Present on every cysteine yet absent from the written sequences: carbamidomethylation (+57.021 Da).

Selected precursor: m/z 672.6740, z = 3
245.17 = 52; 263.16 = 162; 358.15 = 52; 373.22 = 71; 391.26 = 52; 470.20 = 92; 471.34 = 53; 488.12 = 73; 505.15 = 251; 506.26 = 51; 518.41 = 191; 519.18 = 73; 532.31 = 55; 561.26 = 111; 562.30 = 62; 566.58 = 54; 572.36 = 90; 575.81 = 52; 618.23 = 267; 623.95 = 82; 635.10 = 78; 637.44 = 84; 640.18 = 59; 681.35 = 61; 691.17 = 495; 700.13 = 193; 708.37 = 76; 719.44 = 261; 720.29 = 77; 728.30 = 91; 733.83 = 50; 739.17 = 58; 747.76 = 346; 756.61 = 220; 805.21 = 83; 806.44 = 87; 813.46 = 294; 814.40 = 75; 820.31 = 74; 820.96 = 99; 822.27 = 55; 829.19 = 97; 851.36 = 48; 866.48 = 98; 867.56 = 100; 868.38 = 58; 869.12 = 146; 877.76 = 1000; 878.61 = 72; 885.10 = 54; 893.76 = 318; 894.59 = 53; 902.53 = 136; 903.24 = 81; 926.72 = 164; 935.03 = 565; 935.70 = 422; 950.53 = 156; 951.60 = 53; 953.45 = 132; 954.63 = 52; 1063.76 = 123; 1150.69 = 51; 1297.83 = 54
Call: VIANYFGKGLSFTLNQDE - near certain
Modified residues: none; Elemental formula: C92H138N22O29; Theoretical neutral mass: 2015.0000 Da; Error: +0.1 ppm; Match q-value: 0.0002; Observed mass: 2015.000 Da
Peak assignments: 263.16 y2, 391.26 y3, 505.15 y4, 618.23 y5, 719.44 y6, 866.48 y7, 953.45 y8, 728.30 y13^2, 902.53 y16^2, 561.26 b5, 708.37 b6, 950.53 b9, 1063.76 b10, 532.31 b10^2, 1150.69 b11, 575.81 b11^2, 1297.83 b12, 700.13 b13^2, 756.61 b14^2, 813.46 b15^2, 877.76 b16^2, 935.03 b17^2, 245.17 y2-18, 373.22 y3-18, 488.12 y4-17, 691.17 b13-18^2, 747.76 b14-18^2, 893.76 b8 or y16-18^2, 506.26 y4 iso1, 720.29 y6 iso1, 951.60 b9 iso1, 954.63 y8 iso1

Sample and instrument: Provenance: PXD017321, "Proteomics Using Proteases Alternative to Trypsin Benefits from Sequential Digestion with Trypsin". The origin of the sample is Schizosaccharomyces pombe OY26. The sample: strain: oy26; material: whole cell lysate; extract: in-gel digest with GluC. Proteins were proteolysed with Glu-C. Instrument: LTQ Orbitrap Elite; fragmentation: CID. Fragment masses are of low resolution, good to about 0.5 m/z.